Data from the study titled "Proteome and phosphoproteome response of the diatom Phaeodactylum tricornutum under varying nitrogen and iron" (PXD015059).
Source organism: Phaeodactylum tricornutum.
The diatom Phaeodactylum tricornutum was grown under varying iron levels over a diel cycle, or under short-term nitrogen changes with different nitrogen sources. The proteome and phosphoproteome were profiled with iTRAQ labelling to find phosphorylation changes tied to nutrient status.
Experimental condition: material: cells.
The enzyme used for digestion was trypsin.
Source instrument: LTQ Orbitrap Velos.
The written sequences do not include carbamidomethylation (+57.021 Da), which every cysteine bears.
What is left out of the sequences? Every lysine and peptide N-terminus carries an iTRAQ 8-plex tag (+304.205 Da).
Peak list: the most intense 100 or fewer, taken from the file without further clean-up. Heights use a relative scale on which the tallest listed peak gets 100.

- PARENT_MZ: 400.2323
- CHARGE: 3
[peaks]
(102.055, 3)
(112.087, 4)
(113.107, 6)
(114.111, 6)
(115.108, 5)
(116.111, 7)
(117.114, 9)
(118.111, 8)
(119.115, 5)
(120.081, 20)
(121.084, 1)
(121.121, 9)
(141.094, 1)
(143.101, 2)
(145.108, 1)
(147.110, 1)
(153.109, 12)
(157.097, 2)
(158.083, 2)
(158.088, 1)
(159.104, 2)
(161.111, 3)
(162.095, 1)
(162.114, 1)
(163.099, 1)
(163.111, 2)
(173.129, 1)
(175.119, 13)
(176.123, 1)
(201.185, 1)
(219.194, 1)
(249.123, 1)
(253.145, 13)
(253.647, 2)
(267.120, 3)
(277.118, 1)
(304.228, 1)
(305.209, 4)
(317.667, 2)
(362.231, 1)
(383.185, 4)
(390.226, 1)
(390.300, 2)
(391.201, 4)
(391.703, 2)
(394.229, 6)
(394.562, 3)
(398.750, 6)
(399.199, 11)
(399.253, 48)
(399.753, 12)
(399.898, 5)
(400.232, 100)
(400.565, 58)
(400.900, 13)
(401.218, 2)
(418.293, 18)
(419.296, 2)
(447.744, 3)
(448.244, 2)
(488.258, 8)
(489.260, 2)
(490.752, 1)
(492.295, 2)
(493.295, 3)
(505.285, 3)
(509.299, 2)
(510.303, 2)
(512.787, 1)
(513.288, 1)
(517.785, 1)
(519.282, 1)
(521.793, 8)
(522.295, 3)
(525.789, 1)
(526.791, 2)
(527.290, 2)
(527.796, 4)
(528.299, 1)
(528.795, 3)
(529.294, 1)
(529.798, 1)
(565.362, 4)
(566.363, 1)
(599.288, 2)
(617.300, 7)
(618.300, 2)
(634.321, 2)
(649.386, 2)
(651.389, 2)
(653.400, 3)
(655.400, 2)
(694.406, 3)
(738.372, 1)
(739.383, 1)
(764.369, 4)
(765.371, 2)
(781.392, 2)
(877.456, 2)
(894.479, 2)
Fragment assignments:
102.055 → imm(E)
112.087 → imm(R-NH3)
113.107 → reporter ion
114.111 → reporter ion
115.108 → reporter ion
116.111 → reporter ion
117.114 → reporter ion
118.111 → reporter ion
119.115 → reporter ion
121.121 → reporter ion
175.119 → y1
176.123 → y1 13C
249.123 → internal FE-CO
253.145 → y4^2
253.647 → y4^2 13C
277.118 → internal FE
305.209 → cleaved tag
317.667 → y5^2
390.300 → a1
391.201 → y6^2
391.703 → y6^2 13C
394.229 → parent-H2O^3
394.562 → parent-H2O^3 13C
400.232 → parent^3
400.565 → parent^3 13C
400.900 → parent^3 13C2
418.293 → b1
419.296 → b1 13C
488.258 → y4-NH3
489.260 → y4-NH3 13C
505.285 → y4
512.787 → b6^2
513.288 → b6^2 13C
565.362 → b2
566.363 → b2 13C
617.300 → y5-NH3
618.300 → y5-NH3 13C
634.321 → y5
694.406 → b3
764.369 → y6-NH3
765.371 → y6-NH3 13C
781.392 → y6
Likeliest peptide: LFESSRR, probability 0.95
Monoisotopic mass: 1197.6773 Da
Explained intensity: 62%
Organism: Phaeodactylum tricornutum
Precursor neutral mass: 1197.675 Da